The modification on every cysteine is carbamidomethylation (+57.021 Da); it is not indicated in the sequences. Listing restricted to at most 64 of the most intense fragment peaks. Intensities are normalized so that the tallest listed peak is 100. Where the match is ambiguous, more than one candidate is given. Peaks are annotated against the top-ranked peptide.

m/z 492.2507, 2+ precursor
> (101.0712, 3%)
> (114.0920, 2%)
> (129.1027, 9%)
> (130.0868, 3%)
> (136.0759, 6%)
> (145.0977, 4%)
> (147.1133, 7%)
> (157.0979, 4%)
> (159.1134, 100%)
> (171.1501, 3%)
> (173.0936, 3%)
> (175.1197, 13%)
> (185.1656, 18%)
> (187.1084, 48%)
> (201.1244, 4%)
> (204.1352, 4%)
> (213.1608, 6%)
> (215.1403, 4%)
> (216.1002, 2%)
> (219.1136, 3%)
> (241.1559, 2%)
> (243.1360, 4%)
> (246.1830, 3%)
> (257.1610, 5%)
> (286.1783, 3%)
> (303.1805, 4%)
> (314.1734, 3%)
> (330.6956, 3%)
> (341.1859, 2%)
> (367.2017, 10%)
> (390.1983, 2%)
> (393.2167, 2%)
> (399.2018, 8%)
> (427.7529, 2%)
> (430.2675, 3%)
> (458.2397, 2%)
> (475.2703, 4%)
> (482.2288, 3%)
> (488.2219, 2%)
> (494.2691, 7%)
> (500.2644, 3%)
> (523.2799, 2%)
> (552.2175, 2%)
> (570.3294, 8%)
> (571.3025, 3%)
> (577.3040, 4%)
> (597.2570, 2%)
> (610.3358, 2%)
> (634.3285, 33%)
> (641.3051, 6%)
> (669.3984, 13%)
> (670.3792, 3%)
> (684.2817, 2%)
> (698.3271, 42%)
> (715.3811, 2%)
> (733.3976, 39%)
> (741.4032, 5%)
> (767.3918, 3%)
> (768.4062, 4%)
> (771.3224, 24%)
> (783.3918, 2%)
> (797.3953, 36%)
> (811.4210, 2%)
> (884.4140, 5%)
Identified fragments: 129.1027 (y1-H2O), 130.0868 (y1-NH3), 147.1133 (y1), 157.0979 (internal VG), 159.1134 (a2), 187.1084 (b2), 246.1830 (y2), 286.1783 (b3), 367.2017 (y7-CH4SO++), 390.1983 (y7-H2O++), 393.2167 (y3), 399.2018 (y7++), 430.2675 (y4-CH4SO), 494.2691 (y4), 577.3040 (y5-CH4SO), 634.3285 (y6-CH4SO), 641.3051 (y5), 698.3271 (y6), 733.3976 (y7-CH4SO), 797.3953 (y7)
Assignment: SVVGM[Oxidation]TM[Oxidation]VK
Estimated probability: 0.99
Molecular formula: C40H74N10O14S2
Calculated mass: 982.4827 Da
Error: +4.2 ppm
Share of listed intensity explained: 65%
Cleavages seen: 7 of 8
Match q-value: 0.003

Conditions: The sample: organism: Diploria labyrinthiformis; material: coral nubbin (tissue with skeleton). Peptides were produced with trypsin as the protease. The peptides were measured on Orbitrap Fusion Lumos.